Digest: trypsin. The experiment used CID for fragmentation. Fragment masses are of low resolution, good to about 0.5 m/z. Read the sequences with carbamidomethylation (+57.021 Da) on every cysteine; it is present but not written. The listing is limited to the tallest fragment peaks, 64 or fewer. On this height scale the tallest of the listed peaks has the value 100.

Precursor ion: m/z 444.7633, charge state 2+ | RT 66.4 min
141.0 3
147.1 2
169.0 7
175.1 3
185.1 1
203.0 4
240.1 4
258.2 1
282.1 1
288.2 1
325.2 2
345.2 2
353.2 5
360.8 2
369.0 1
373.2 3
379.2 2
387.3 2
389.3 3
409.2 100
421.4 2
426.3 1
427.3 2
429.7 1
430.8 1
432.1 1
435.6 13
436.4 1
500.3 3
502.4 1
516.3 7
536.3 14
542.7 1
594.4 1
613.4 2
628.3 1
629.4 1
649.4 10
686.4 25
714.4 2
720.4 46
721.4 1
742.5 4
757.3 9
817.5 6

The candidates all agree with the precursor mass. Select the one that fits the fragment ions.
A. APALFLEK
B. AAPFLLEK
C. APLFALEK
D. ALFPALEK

(A)
A count of matched b and y ions gives 15 for A, 12 for B, 12 for C and 10 for D.

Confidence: high
Assignments: {"389.3": "y3", "536.3": "y4", "649.4": "y5", "720.4": "y6", "817.5": "y7", "409.2": "y7^2", "169.0": "b2", "240.1": "b3", "353.2": "b4", "500.3": "b5", "742.5": "b7", "141.0": "a2", "435.6": "precursor-H2O^2", "721.4": "y6 isotope"}